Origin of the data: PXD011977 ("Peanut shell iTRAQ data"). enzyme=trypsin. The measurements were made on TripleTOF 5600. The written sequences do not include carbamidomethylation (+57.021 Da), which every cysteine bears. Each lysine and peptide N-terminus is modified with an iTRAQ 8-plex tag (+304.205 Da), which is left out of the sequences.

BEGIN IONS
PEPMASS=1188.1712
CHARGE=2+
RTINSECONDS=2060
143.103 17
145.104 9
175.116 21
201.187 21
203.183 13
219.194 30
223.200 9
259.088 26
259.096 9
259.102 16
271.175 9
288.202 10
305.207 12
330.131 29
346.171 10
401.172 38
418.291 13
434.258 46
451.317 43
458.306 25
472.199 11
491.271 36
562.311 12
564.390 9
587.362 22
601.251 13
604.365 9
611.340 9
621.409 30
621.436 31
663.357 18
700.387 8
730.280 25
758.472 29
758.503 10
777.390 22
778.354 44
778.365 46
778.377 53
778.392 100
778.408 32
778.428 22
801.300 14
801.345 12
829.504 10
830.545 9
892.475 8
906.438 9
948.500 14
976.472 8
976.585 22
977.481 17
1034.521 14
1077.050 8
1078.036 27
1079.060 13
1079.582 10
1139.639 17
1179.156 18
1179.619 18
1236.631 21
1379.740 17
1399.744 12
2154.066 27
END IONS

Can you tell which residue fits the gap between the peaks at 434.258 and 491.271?
The distance between the peaks is 57.013, which fits the residue mass of glycine (G), 57.021.

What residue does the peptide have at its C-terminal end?
K = lysine.

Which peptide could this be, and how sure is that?
EGATDPTFLYFAHGLK [0.99]

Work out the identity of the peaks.
346.171 is int. PTF | 434.258 is b1 | 451.317 is y1 | 491.271 is b2 | 562.311 is b3 | 564.390 is y2 | 621.409 is y3 | 663.357 is b4 | 700.387 is y9++ | 758.472 is y4 | 778.392 is b5 | 829.504 is y5 | 906.438 is b14++ | 976.472 is b7 | 976.585 is y6 | 1139.639 is y7 | 1179.156 is precursor-H2O++ | 1179.619 is precursor-NH3++ | 1236.631 is b9